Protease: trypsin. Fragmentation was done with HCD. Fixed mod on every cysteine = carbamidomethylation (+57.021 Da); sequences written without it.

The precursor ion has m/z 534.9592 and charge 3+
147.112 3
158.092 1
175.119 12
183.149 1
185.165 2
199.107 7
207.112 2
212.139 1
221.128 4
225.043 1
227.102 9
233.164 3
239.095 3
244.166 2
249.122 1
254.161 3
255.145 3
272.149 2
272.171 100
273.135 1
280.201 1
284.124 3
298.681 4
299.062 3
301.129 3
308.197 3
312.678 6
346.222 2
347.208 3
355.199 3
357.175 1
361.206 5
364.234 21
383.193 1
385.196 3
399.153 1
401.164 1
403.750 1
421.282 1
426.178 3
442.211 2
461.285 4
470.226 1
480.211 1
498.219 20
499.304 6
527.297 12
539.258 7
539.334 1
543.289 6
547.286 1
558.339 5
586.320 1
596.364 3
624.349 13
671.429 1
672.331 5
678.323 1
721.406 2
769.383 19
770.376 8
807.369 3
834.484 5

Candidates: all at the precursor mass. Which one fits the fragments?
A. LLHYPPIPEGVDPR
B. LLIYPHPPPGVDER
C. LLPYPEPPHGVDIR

A, which is LLHYPPIPEGVDPR. Totals of matched b and y ions: 14 for A, 5 for B and 1 for C.

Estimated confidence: 99%
Identified fragments: y1-NH3 at 158.09 | y1 at 175.12 | int. PE-CO at 199.11 | int. PE at 227.10 | y2-H2O at 254.16 | y2-NH3 at 255.15 | y5++ at 272.15 | y2 at 272.17 | int. HY-CO at 273.14 | int. PEG at 284.12 | int. HY at 301.13 | int. PPI at 308.20 | b5++ at 312.68 | b3-H2O at 346.22 | b6++ at 361.21 | b3 at 364.23 | int. PEGV at 383.19 | y7++ at 385.20 | int. EGVD at 401.16 | int. PEGVD at 498.22 | a4 at 499.30 | b4 at 527.30 | y5 at 543.29 | b5 at 624.35 | y6 at 672.33 | b6 at 721.41 | y7 at 769.38 | b7 at 834.48